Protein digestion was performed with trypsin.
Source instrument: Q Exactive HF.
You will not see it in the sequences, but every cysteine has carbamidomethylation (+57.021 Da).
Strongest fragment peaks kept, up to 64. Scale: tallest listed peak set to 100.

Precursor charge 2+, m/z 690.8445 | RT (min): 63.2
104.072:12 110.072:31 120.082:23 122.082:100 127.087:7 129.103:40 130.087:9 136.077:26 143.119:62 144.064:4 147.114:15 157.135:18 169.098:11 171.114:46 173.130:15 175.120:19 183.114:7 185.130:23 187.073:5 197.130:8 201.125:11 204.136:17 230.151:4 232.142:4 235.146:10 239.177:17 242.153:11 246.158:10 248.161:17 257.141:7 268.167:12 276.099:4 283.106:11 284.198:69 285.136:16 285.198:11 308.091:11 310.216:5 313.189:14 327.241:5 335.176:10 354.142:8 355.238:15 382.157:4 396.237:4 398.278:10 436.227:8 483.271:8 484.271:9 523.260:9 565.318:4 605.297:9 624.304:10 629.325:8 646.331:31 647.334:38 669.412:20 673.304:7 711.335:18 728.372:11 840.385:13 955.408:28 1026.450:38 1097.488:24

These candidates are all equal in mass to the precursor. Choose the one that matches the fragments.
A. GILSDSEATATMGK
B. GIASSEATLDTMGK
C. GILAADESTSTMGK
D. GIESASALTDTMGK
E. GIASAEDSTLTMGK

Choose C, GILAADESTSTMGK.

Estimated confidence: 0.99
Explained peaks: y1-H2O 129.103, y1-NH3 130.087, a2 143.119, y1 147.114, b2 171.114, y2 204.136, b3 284.198, a4 327.241, y3 335.176, b4 355.238, y4 436.227, y5 523.260, y6 624.304, y7 711.335, y8 840.385, y9 955.408, y10 1026.450, y11 1097.488